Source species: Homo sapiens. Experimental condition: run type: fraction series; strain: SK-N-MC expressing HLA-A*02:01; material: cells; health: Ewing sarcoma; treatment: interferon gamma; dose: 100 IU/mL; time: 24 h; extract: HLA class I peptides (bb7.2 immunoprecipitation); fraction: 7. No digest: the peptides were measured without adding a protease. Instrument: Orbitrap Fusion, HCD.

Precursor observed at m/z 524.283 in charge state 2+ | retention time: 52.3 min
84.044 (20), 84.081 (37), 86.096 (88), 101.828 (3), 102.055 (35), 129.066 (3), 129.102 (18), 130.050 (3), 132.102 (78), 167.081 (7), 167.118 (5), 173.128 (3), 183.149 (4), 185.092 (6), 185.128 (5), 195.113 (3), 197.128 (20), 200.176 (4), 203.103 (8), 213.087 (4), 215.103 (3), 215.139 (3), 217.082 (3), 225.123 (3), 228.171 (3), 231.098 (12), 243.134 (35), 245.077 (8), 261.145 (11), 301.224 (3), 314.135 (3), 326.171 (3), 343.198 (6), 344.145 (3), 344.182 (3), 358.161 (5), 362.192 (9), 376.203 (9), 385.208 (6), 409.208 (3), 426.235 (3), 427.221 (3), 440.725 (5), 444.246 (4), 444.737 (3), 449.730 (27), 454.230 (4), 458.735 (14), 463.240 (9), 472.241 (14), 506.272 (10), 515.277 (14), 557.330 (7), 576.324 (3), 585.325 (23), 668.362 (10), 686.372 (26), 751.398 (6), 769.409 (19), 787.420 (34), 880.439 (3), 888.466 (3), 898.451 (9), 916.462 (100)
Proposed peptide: KVDELTTEI
Conf.: 99%
Mods: none
Molecular formula: C45H78N10O18
Calculated monoisotopic mass: 1046.5496 Da
Matched intensity: 87%
Source protein: Centromere protein F (CENPF, P49454)
Protein positions: 2835-2843
Protein's organism: Homo sapiens
Explained peaks: b8 916.462, immonium L/I 86.096, y1 132.102, immonium K-NH3 84.081, immonium E 102.055, y2-H2O 243.134, b7 787.420, b8-H2O^2+ 449.730, b6 686.372, b5 585.325, int. LT-H2O 197.128, immonium E-H2O 84.044, b7-H2O 769.409, prec-H2O^2+ 515.277, b8^2+ 458.735, b4 472.241, int. TE 231.098, y2 261.145, b6-H2O 668.362, y3 362.192, b8-H2O 898.451, y4 463.240, int. DE 245.077, int. TT 203.103, a5 557.330, b7-H2O^2+ 385.208, int. TT-H2O 185.092, b3 343.198, int. DEL 358.161, a4 444.246, b4-H2O 454.230, a2 200.176, int. TE-H2O 213.087, int. VDE 344.145, a8 888.466, y5 576.324, int. VD 215.103, b3-NH3 326.171, b2 228.171, int. LT 215.139, int. DE-CO 217.082, y3-H2O 344.182